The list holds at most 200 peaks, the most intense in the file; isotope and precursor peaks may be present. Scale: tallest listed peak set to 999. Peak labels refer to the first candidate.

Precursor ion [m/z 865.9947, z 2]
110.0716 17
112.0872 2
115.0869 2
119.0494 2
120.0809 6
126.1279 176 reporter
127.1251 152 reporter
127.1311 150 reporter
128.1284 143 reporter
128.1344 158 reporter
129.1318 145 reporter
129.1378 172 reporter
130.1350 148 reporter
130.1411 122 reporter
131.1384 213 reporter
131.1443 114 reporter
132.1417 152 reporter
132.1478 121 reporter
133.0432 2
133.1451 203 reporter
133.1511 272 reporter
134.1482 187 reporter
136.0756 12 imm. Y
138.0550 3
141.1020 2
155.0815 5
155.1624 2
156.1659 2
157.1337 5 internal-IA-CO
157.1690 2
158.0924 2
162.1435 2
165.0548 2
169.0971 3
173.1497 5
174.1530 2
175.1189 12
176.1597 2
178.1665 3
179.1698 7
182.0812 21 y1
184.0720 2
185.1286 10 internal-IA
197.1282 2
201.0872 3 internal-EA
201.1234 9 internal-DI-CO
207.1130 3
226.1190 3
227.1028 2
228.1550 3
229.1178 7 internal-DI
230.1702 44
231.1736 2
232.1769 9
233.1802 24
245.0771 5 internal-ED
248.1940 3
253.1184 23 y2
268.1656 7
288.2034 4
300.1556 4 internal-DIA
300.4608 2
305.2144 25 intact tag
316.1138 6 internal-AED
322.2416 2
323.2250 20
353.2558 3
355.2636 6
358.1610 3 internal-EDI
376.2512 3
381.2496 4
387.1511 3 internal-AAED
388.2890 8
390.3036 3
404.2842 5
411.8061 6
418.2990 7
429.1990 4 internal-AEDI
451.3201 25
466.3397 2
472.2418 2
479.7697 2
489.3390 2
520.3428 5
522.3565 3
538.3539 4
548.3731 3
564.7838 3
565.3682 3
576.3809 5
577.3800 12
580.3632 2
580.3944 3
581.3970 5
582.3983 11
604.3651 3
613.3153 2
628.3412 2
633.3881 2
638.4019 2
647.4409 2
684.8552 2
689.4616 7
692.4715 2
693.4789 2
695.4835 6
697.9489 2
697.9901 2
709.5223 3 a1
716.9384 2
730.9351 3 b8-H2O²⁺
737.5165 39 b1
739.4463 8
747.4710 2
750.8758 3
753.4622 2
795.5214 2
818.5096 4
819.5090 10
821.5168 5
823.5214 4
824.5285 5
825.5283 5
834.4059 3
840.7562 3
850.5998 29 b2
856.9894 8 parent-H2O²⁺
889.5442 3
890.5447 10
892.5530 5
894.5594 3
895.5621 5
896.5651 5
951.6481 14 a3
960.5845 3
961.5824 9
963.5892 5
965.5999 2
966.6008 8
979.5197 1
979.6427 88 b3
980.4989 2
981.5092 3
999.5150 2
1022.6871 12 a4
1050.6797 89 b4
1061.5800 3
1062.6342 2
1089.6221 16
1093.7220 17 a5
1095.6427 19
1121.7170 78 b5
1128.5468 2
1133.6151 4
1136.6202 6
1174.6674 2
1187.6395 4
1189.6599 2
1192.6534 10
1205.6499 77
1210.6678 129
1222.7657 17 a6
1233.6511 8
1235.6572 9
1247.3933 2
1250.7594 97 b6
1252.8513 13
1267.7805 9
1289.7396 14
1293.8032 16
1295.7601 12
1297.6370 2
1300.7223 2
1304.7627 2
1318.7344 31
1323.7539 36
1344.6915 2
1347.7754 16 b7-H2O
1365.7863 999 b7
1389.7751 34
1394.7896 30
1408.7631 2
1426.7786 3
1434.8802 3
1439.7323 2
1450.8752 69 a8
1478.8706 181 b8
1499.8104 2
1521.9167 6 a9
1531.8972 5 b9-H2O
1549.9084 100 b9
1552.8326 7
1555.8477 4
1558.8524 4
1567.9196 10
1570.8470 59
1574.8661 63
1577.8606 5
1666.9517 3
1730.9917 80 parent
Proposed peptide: (+304.21)-K(+304.21)LEAAEDIAY
Confidence: 99%
Mods: a TMTpro tag on the N-terminus and a TMTpro tag on K1 | Monoisotopic mass: 1729.9747 Da | Mass error: +0.1 ppm | Species: Python bivittatus | Precursor neutral mass: 1729.975 Da | Order not shown by the fragments: none

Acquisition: Species of origin: Python bivittatus. Sample conditions: material: heart ventricle tissue; mixed: pooled feeding timepoints (TMT multiplex). Cleaved with trypsin. Acquisition was done on Q Exactive HF-X. Multiply charged fragments may be listed at their singly charged m/z, since the data were charge-deconvoluted.